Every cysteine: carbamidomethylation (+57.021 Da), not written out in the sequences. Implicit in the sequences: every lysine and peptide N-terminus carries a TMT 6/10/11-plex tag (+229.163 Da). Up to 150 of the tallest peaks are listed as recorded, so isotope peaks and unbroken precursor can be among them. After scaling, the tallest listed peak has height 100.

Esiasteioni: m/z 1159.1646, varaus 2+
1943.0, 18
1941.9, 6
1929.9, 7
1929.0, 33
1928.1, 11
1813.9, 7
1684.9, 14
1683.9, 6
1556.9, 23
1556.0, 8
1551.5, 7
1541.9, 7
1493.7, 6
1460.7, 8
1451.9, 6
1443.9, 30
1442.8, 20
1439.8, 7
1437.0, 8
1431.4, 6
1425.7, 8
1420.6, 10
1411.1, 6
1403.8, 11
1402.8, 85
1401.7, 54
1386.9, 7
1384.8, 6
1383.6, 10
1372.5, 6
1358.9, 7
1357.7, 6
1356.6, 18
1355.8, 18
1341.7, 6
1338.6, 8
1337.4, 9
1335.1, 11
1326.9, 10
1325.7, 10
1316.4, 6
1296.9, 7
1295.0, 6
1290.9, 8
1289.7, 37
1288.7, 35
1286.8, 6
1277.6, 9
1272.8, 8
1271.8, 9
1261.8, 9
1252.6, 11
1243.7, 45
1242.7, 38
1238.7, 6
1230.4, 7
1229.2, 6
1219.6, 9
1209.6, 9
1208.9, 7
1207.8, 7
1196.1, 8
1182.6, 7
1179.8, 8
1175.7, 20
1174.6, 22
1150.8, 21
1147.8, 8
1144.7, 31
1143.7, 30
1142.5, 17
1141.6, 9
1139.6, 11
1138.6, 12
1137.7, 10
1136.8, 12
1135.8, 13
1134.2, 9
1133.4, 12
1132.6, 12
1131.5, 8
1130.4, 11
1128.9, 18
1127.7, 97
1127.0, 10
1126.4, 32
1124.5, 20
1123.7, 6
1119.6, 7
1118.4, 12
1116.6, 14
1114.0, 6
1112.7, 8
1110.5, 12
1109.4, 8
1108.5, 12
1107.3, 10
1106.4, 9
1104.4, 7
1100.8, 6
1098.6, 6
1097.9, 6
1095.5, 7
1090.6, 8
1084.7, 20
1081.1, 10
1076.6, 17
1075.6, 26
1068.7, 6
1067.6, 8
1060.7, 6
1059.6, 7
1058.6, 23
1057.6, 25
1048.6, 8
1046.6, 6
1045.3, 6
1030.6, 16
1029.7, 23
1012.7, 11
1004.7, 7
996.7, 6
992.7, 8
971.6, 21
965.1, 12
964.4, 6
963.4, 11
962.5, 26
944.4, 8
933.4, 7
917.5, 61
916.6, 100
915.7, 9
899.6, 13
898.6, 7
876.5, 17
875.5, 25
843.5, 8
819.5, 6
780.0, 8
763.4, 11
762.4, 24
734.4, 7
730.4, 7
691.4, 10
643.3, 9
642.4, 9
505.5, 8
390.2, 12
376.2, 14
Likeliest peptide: CPFGALSIVNLPSNLEK (prob. 0.99)
Formula: C99[13C]8H175N23[15N]2O29S
Protein: ATP-binding cassette sub-family E member 1 (ABCE1, P61221)
Position in protein: 65-81
Organism: Homo sapiens
Precursor neutral mass: 2316.315 Da
Annotated peaks: 916.6 y6+, 917.5 y6+ M+1, 1401.7 b11+, 1242.7 y9+, 1288.7 b10+, 1143.7 y8+, 1075.6 b8+, 962.5 b7+, 1057.6 b8-H2O+, 875.5 b6+, 762.4 b5+, 1029.7 y7+, 1174.6 b9+, 1442.8 y11+, 1175.7 b9+ M+1, 1355.8 y10+, 1356.6 y10+ M+1, 876.5 b6+ M+1, 1076.6 b8+ M+1, 1030.6 y7+ M+1, 376.2 y1+, 390.2 b1+, 963.4 b7+ M+1, 1928.1 y16+, 763.4 b5+ M+1, 691.4 b4+, 1556.0 y12+, 505.5 y2+, 734.4 a5+, 898.6 y6-H2O+, 819.5 y5+, 1941.9 b16+

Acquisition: The sample is from Homo sapiens. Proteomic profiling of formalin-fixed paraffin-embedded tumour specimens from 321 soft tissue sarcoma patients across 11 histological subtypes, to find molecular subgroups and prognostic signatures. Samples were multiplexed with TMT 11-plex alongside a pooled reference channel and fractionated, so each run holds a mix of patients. Sample details: material: formalin-fixed paraffin-embedded tumour tissue; clinical group: soft tissue sarcoma; mixed: 10 sarcoma patient samples plus pooled reference; fraction: high-pH fraction 04. Proteins were proteolysed with trypsin. Run on Orbitrap Fusion Lumos, fragmented with CID. The fragment scans are low resolution (about ±0.5 m/z).